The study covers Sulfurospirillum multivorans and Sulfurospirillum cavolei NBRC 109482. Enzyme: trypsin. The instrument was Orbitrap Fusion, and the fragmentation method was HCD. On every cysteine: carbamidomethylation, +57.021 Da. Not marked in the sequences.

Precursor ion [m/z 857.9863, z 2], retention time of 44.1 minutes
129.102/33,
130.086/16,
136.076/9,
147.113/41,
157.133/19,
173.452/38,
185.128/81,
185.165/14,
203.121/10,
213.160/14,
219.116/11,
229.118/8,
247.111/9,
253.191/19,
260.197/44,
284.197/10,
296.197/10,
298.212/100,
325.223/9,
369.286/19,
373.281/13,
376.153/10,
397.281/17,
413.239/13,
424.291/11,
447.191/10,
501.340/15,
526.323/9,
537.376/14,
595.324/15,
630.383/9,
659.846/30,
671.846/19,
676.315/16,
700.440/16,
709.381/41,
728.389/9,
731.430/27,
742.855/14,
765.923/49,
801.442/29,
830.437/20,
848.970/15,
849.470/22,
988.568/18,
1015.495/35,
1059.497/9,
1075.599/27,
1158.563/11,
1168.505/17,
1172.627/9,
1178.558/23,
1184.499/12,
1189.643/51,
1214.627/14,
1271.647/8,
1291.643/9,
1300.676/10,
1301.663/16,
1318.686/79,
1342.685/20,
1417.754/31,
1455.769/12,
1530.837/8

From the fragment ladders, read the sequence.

Precursor neutral mass is 1713.958 Da (m/z 857.9863, charge state 2+).

Reading from the C-terminal end, the y series starts at water plus a proton (19.018):
y1 147.113: +128.095 = K
y2 260.197: +113.084 = L/I
y3 373.281: +113.084 = L/I
y4 501.340: +128.059 = Q
y5 630.383: +129.043 = E
y6 731.430: +101.047 = T
y8 988.568: +257.138 = tentatively E + K, or R + T, order unknown
y9 1075.599: +87.031 = S
y10 1189.643: +114.044 = N
y11 1318.686: +129.043 = E
y12 1417.754: +99.068 = V
y13 1530.837: +113.083 = L/I
MH+ - last y ion: 184.13 = tentatively A + L/I, order unknown

b ions, from the N-terminus, starting at a proton (1.007):
b2 185.128: +184.121 = tentatively A + L/I, order unknown
b3 298.212: +113.084 = L/I
b4 397.281: +99.069 = V
b5 526.323: +129.042 = E
b? 1214.627: +688.304 = an open gap
b? 1342.685: +128.058 = Q
b? 1455.769: +113.084 = L/I
From the final b ion to the full peptide (MH+, water subtracted): 241.19 = tentatively K + L/I, order unknown

These steps get as far as [184.121]LVENS[257.138]TEQLLK, leaving the gaps open. L stands for leucine or isoleucine, which have the same mass.

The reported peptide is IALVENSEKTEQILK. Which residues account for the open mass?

IA accounts for the 184.121 gap (calc. 184.121).
EK accounts for the 257.138 gap (calc. 257.138).
Calculated mass 1713.951 Da; observed 1713.958 Da.

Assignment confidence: 0.99
Fragment assignments:
m/z 298.21: b3
m/z 185.13: b2
m/z 1318.69: y11
m/z 1189.64: y10
m/z 765.92: y13++
m/z 260.20: y2
m/z 147.11: y1
m/z 709.38: y12++
m/z 129.10: y1-H2O
m/z 1417.75: y12
m/z 659.85: y11++
m/z 801.44: y14++
m/z 1075.60: y9
m/z 731.43: y6
m/z 849.47: p-NH3++
m/z 1342.69: b12
m/z 157.13: a2
m/z 671.85: b12++
m/z 369.29: a4
m/z 988.57: y8
m/z 397.28: b4
m/z 130.09: y1-NH3
m/z 1301.66: y11-NH3
m/z 501.34: y4
m/z 848.97: p-H2O++
m/z 595.32: y10++
m/z 213.16: int LV
m/z 185.17: int LV-CO
m/z 1214.63: b11
m/z 413.24: int ALVE
m/z 373.28: y3
m/z 1455.77: b13
m/z 1300.68: y11-H2O
m/z 284.20: int ALV
m/z 728.39: b13++
m/z 526.32: b5
m/z 630.38: y5
m/z 1530.84: y13
m/z 229.12: int VE
Likely also present: KPVVIYPELPESSEK (2+, m/z 857.97): b3 325.22, b4 424.29, b5 537.38, y6 676.32, b6 700.44, y9 1015.50, y10 1178.56, y11 1291.64